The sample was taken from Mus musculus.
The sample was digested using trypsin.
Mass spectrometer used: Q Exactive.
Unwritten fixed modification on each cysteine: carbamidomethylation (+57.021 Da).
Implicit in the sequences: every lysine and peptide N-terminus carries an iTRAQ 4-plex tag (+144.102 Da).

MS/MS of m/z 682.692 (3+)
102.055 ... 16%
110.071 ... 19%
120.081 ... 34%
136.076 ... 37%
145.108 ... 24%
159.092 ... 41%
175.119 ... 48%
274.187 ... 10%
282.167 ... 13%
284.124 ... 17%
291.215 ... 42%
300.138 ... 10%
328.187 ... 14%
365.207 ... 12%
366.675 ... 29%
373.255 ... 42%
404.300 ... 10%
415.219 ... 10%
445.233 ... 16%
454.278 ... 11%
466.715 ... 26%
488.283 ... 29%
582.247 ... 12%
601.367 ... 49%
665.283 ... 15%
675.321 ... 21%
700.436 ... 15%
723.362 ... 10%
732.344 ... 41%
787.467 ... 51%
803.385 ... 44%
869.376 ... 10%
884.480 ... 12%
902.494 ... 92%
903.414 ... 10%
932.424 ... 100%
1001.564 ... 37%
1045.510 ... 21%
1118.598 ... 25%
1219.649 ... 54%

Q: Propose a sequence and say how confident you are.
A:
1. HYTEGAELVDSVLDVVR - very high, 99%

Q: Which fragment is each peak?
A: 102.055 imm. E | 110.071 imm. H | 136.076 imm. Y | 145.108 tag ion | 175.119 y1 | 274.187 y2 | 282.167 b1 | 328.187 internal LVD | 366.675 b5(2+) | 373.255 y3 | 415.219 internal LVDS | 445.233 b2 | 466.715 b7(2+) | 488.283 y4 | 601.367 y5 | 675.321 b4 | 700.436 y6 | 723.362 b12(2+) | 732.344 b5 | 787.467 y7 | 803.385 b6 | 884.480 y8-H2O | 902.494 y8 | 932.424 b7 | 1001.564 y9 | 1045.510 b8